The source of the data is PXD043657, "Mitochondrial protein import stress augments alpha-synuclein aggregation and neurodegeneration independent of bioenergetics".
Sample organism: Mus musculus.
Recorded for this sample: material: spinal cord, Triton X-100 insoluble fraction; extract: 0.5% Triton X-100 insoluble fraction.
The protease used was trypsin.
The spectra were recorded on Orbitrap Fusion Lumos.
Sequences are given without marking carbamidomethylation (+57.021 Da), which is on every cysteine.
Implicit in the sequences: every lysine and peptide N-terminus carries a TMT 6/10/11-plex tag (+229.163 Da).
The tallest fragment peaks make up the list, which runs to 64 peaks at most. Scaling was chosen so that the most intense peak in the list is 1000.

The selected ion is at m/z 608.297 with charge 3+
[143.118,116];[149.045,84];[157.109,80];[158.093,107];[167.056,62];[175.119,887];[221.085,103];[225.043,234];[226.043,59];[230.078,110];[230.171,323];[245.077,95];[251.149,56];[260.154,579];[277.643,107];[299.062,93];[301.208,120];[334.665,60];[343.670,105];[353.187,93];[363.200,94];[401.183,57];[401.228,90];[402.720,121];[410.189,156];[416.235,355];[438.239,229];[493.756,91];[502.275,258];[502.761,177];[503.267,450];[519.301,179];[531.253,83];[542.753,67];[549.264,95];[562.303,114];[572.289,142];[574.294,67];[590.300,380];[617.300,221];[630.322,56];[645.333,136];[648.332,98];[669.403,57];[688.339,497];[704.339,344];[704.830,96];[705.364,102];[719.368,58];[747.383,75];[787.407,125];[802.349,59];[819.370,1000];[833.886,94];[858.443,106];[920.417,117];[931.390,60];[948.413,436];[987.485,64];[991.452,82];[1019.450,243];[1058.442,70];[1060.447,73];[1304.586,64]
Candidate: ADSSNDEAVADTSRR - 0.99
PTMs: only the fixed ones | Formula: C68[13C]4H120N23[15N]O31 | Intensity explained: 78% | Bonds covered: 11 of 14 | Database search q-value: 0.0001 | Taxon: Mus musculus | Precursor neutral mass: 1821.869 Da
Peak annotations: 157.109: y1-H2O, 158.093: y1-NH3, 175.119: y1, 230.078: ND internal, 230.171: tag ion, 245.077: DE internal, 251.149: y4-H2O++, 260.154: y4++, 301.208: b1, 353.187: y6++, 401.228: y3-NH3, 402.720: y7++, 416.235: b2, 438.239: y8++, 493.756: y9-H2O++, 502.275: y4-NH3, 502.761: y9++, 503.267: b3, 519.301: y4, 562.303: a4, 572.289: b4-H2O, 590.300: b4, 617.300: y11++, 688.339: y6-NH3, 704.339: b5, 705.364: y6, 787.407: y7-NH3, 802.349: b6-NH3, 819.370: b6, 858.443: y8-NH3, 920.417: a7, 931.390: b7-NH3, 948.413: b7, 987.485: y9-NH3, 991.452: a8, 1019.450: b8, 1304.586: b11